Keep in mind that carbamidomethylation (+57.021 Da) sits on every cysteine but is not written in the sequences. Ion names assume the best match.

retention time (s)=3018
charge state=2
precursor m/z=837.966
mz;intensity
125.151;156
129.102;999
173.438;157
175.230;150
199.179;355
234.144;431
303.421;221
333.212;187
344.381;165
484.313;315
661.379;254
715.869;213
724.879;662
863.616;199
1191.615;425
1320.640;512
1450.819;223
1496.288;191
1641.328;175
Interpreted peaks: 129.10: y1-H2O, 199.18: a2, 234.14: y2, 333.21: y3, 484.31: b4, 661.38: y6, 715.87: y13-H2O++, 724.88: y13++, 1191.62: y11, 1320.64: y12
Candidate: LIKETDTNVTVQVSK
Confidence in the match: 90%
Modifications: none
Formula: C72H127N19O26
Calculated monoisotopic mass: 1673.9200 Da
Explained intensity: 73%
Cleavages seen: 6 of 14
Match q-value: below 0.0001
Species: Bacillus atrophaeus
Measured neutral mass: 1673.917 Da

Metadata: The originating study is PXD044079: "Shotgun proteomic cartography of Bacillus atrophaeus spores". Sampled organism(s): Bacillus atrophaeus ATCC 9372. Enzyme used for proteolysis: trypsin. Mass spectrometer used: Q Exactive HF.